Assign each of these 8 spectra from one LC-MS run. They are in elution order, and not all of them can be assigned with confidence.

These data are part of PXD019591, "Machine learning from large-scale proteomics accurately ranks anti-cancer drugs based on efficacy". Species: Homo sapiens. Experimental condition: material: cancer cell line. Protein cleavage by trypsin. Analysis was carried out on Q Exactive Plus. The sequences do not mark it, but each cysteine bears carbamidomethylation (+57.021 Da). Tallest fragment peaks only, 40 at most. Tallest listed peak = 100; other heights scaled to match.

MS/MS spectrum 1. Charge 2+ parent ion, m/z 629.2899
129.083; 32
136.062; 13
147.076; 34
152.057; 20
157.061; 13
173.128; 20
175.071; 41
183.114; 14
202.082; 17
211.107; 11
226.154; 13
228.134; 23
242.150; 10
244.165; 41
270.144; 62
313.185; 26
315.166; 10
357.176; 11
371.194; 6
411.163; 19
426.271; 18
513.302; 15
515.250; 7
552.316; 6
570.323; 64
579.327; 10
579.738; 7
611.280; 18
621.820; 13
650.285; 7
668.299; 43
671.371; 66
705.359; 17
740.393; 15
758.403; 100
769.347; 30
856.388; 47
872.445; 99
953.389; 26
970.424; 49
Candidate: SSLNSTGSLS[Phospho]PK - 0.99
Backbone bonds with an ion: 8 of 11 | Measured neutral mass: 1256.565 Da | Specificity: one end was not made by the enzyme
Fragment assignments: a2 at 147.076, b2-H2O at 157.061, b2 at 175.071, internal-NS at 202.082, y2-H2O at 226.154, internal-LN at 228.134, y2 at 244.165, b3-H2O at 270.144, y3-H3PO4 at 313.185, internal-SLN at 315.166, y3 at 411.163, y4-H3PO4 at 426.271, y5-H3PO4 at 513.302, y6-H3PO4 at 570.323, y5 at 611.280, y6-H2O at 650.285, y6 at 668.299, y7-H3PO4 at 671.371, y8-H3PO4 at 758.403, y7 at 769.347, y8 at 856.388, y9-H3PO4 at 872.445, y9-NH3 at 953.389, y9 at 970.424

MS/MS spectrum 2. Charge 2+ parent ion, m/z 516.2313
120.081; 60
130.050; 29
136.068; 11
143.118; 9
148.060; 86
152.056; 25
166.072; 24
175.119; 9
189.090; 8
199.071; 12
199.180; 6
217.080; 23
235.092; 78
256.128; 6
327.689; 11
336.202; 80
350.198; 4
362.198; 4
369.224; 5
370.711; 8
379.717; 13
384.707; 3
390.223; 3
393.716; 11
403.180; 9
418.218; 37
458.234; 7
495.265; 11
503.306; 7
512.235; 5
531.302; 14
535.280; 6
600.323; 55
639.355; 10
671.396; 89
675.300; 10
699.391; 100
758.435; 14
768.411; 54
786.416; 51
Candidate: FNRIS[Phospho]VSE - 0.99
Backbone bonds with an ion: 4 of 7 | Measured neutral mass: 1030.448 Da | Specificity: one end was not made by the enzyme
Fragment assignments: imm. F at 120.081, y1-H2O at 130.050, y1 at 148.060, y2-H2O at 217.080, y2 at 235.092, b6-H3PO4^2 at 350.198, a3 at 390.223, b7-H3PO4^2 at 393.716, y4-H3PO4 at 403.180, b3 at 418.218, a4 at 503.306, b4 at 531.302, b5-H3PO4 at 600.323, b6-H3PO4 at 699.391, b7-H3PO4 at 786.416

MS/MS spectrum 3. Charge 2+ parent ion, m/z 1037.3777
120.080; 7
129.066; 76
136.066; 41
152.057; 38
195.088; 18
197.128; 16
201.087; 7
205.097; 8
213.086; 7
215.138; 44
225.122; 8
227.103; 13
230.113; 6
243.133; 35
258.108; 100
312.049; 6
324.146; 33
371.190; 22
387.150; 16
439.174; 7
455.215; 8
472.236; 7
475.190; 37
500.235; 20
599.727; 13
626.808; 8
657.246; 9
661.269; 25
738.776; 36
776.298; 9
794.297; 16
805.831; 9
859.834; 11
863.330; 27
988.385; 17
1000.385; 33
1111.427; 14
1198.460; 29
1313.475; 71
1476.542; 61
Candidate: GAELEYDS[Phospho]EHSDWHGFD - 0.99
Backbone bonds with an ion: 9 of 16 | Measured neutral mass: 2072.741 Da | Specificity: one end was not made by the enzyme
Fragment assignments: imm. F at 120.080, b2 at 129.066, internal-HG at 195.088, internal-AE at 201.087, internal-GF at 205.097, internal-EL-CO at 215.138, internal-EL-H2O at 225.122, a3 at 230.113, internal-EL at 243.133, b3 at 258.108, internal-WH at 324.146, b4 at 371.190, internal-DWH at 439.174, a5 at 472.236, y4 at 475.190, b5 at 500.235, y10-H3PO4^2 at 599.727, y11-H3PO4^2 at 657.246, y5 at 661.269, y12-H3PO4^2 at 738.776, y6 at 776.298, y14-H3PO4^2 at 859.834, y7 at 863.330, precursor-H3PO4^2 at 988.385, y8 at 1000.385, y9-H2O at 1111.427, y10-H3PO4 at 1198.460, y11-H3PO4 at 1313.475, y12-H3PO4 at 1476.542

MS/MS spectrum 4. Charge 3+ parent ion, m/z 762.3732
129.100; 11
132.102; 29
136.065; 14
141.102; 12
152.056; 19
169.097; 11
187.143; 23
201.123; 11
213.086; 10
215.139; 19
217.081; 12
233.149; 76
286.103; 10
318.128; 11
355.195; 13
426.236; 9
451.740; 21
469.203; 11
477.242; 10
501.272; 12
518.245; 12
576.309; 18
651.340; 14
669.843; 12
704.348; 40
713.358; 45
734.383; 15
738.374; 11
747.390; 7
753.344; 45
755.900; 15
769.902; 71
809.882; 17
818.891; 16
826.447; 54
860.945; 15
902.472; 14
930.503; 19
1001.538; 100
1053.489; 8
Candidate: APEKPLHEVPS[Phospho]GNSLLSSETI - 0.85 or APEKPLHEVPSGNS[Phospho]LLSSETI - 0.10
Backbone bonds with an ion: 7 of 20 | Measured neutral mass: 2284.098 Da | Specificity: one end was not made by the enzyme
Fragment assignments (first sequence): y1 at 132.102, a2 at 141.102, b2 at 169.097, internal-SL at 201.123, y2-H2O at 215.139, internal-SE at 217.081, y2 at 233.149, internal-SET at 318.128, internal-PEK at 355.195, b4 at 426.236, b8^2 at 451.740, internal-PLHE at 477.242, b9^2 at 501.272, y5-H2O at 518.245, b13-H3PO4^2 at 669.843, b14-H3PO4^2 at 713.358, b14-H2O^2 at 753.344, b15-H3PO4^2 at 769.902, b15-H2O^2 at 809.882, b15^2 at 818.891, b16-H3PO4^2 at 826.447, b8 at 902.472, b9 at 1001.538

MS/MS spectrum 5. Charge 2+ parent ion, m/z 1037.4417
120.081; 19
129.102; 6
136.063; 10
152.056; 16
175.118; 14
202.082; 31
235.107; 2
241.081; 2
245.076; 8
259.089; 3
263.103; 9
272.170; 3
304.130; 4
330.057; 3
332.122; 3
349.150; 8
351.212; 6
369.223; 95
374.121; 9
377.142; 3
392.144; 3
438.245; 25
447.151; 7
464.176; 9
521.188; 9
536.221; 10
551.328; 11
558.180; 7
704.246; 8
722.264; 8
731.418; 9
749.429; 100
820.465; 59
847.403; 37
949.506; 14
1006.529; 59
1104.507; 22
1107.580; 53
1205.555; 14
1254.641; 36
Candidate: SNFDEEFTGEAPTLS[Phospho]PPR - 0.99
Backbone bonds with an ion: 11 of 17 | Measured neutral mass: 2072.869 Da | Specificity: one end was not made by the enzyme
Fragment assignments: imm. F at 120.081, y1 at 175.118, b2 at 202.082, internal-FD-CO at 235.107, internal-EE-H2O at 241.081, internal-DE at 245.076, internal-EE at 259.089, internal-FD at 263.103, y2 at 272.170, b3-NH3 at 332.122, b3 at 349.150, y3-H2O at 351.212, y3 at 369.223, internal-DEE at 374.121, internal-NFD at 377.142, internal-FDE at 392.144, y4-H3PO4 at 438.245, b4-NH3 at 447.151, b4 at 464.176, internal-FDEE at 521.188, y4 at 536.221, y5-H3PO4 at 551.328, b6-H2O at 704.246, b6 at 722.264, y7-H3PO4 at 749.429, y8-H3PO4 at 820.465, y7 at 847.403, y9-H3PO4 at 949.506, y10-H3PO4 at 1006.529, y10 at 1104.507, y11-H3PO4 at 1107.580, y11 at 1205.555, y12-H3PO4 at 1254.641

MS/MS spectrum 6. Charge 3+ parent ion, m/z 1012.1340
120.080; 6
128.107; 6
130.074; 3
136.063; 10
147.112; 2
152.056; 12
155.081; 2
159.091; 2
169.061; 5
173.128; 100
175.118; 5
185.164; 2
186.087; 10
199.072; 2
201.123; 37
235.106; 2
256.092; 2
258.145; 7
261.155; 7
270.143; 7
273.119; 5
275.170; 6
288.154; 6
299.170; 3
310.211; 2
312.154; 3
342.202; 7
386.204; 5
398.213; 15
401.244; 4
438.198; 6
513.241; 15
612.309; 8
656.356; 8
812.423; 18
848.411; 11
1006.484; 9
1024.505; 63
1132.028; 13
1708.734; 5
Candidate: SIGQSTVIIDLTEDS[Phospho]NEQPDSLVDHNK - 0.45 or SIGQS[Phospho]TVIIDLTEDSNEQPDSLVDHNK - 0.15 or SIGQST[Phospho]VIIDLTEDSNEQPDSLVDHNK - 0.15 or SIGQSTVIIDLT[Phospho]EDSNEQPDSLVDHNK - 0.10
Measured neutral mass: 3033.380 Da
Fragment assignments (first sequence): y1 at 147.112, a2 at 173.128, internal-GQ at 186.087, b2 at 201.123, b3 at 258.145, y2 at 261.155, internal-STV-H2O at 270.143, internal-GQS at 273.119, internal-STV at 288.154, internal-IGQ at 299.170, internal-IID at 342.202, b4 at 386.204, y3 at 398.213, y4 at 513.241, y5 at 612.309, y7 at 812.423, y9-H2O at 1006.484, y9 at 1024.505, y15-H3PO4 at 1708.734

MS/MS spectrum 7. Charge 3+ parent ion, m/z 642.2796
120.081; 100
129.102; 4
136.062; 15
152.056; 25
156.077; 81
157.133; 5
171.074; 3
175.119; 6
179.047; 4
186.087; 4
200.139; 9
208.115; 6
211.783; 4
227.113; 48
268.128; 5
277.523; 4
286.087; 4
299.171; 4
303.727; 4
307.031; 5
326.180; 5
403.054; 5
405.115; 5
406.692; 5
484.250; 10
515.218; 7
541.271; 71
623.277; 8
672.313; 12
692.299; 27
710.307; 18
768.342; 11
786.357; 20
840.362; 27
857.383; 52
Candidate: S[Phospho]PTGPSNSFLANMGGTVAH - 0.85 or SPTGPS[Phospho]NSFLANMGGTVAH - 0.05
Backbone bonds with an ion: 8 of 18 | Measured neutral mass: 1923.817 Da | Specificity: one end was not made by the enzyme
Fragment assignments (first sequence): imm. F at 120.081, y1 at 156.077, internal-AN at 186.087, y2 at 227.113, b3-H3PO4 at 268.128, internal-LAN at 299.171, y3 at 326.180, b4-H2O at 405.115, y5 at 484.250, y6 at 541.271, b7-H3PO4 at 623.277, y7 at 672.313, b8-H3PO4 at 710.307, y8-H2O at 768.342, y8 at 786.357, y9-NH3 at 840.362, y9 at 857.383

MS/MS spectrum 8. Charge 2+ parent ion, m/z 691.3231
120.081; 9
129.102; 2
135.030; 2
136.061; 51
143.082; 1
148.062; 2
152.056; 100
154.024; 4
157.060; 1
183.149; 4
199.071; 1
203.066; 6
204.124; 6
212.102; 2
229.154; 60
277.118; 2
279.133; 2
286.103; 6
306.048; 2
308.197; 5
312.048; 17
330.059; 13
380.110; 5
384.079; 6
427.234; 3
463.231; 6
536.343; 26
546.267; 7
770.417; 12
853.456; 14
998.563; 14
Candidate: SDT[Phospho]PEVHPPLPI - 0.70 or another sequence or form - 0.30
Measured neutral mass: 1380.632 Da
Fragment assignments: b2 at 203.066, y2 at 229.154, b3-H3PO4 at 286.103, internal-PPL at 308.197, b3 at 384.079, internal-PEVH at 463.231, y5 at 536.343, y9 at 998.563